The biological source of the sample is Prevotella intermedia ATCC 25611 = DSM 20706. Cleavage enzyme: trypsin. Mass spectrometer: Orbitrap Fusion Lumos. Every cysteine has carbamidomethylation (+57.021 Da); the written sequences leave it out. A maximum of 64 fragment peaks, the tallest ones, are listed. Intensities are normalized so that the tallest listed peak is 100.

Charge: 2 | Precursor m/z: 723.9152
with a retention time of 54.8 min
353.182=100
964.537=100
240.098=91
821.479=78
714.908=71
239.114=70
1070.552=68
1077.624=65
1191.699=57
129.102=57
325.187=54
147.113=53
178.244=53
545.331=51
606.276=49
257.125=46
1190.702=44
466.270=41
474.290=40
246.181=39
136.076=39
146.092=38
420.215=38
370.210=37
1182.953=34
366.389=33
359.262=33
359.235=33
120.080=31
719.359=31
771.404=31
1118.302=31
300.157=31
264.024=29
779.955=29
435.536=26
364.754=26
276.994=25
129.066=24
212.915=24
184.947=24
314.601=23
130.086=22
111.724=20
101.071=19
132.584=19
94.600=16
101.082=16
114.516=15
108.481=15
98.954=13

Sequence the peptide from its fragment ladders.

The precursor at m/z 723.9152, charge 2+, has a neutral mass of 1445.816 Da.

y ladder as read from the C-terminus, with water plus a proton (19.018) as the base:
y1 147.113: +128.095 = K
y2 246.181: +99.068 = V
y3 359.262: +113.081 = L/I
y4 474.290: +115.028 = D
y5 545.331: +71.041 = A
y7 821.479: +276.148 = possibly L/I + Y
y8 964.537: +143.058 = E(+14.02)
y9 1077.624: +113.087 = L/I
y10 1190.702: +113.078 = L/I
MH+ minus the last y ion: 256.12 = a gap consistent with Q + Q

Starting from a proton (1.007), the b series reads from the N-terminus:
b2 257.125: +256.118 = a gap consistent with Q + Q
b3 370.210: +113.085 = L/I

Reading, N- to C-terminus: (256.118 Da)LLE[Methyl](276.148 Da)ADLVK (unresolved stretches are given as masses). Any L could be I.

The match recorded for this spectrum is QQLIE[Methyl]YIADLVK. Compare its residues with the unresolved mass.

256.118 Da is QQ, whose residues add up to 256.117.
276.148 Da is YI, whose residues add up to 276.147.
The peptide's calculated mass is 1445.813 Da.

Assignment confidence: 0.90
Explained peaks:
353.182	b3-17
964.537	y8
240.098	b2-17
821.479	y7
714.908	precursor-18^2
239.114	b2-18
1070.552	b9-18
1077.624	y9
1191.699	y10 13C
129.102	y1-18
147.113	y1
545.331	y5
257.125	b2
1190.702	y10
466.270	b4-17
474.290	y4
246.181	y2
136.076	imm. Y
420.215	int(IE[Methyl]Y)
370.210	b3
359.262	y3
771.404	b6-18
300.157	int(IAD)
130.086	y1-17
101.071	a1